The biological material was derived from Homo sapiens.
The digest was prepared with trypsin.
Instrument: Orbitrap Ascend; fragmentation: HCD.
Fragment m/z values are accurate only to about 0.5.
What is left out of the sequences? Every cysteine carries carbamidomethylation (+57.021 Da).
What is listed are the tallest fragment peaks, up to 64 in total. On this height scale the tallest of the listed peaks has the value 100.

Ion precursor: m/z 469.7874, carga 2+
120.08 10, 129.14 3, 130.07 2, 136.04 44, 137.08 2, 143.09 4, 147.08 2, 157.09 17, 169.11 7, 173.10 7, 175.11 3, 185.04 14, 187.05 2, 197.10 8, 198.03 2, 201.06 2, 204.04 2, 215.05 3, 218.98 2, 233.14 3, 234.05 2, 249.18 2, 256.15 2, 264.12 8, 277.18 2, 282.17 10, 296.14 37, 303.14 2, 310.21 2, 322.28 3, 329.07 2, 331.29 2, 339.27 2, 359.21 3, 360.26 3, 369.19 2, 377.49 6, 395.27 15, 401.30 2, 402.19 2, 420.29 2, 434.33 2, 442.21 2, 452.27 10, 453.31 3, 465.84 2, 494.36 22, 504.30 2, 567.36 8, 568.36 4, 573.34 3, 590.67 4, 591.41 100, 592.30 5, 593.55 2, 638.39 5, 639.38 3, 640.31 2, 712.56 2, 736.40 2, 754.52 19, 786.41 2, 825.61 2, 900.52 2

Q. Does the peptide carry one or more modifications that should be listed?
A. Yes. Mods: a heavy SILAC label on R8.

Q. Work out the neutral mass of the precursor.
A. Using (m/z − 1.00728) × 2, the mass is 937.560 Da.

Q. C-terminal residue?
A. Arginine, written R.

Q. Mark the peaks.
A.
136.04 → Imm-Y
157.09 → a(2)
185.04 → y(1) or b(2)
264.12 → y(2)-H2O
282.17 → y(2)
296.14 → y(5)^2
395.27 → y(3)
494.36 → y(4)
573.34 → y(5)-H2O
591.41 → y(5)
592.30 → y(5) iso1
754.52 → y(6) or b(7)

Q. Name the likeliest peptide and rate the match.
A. ALYPVIPR(+10), 99%

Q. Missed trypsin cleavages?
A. None present.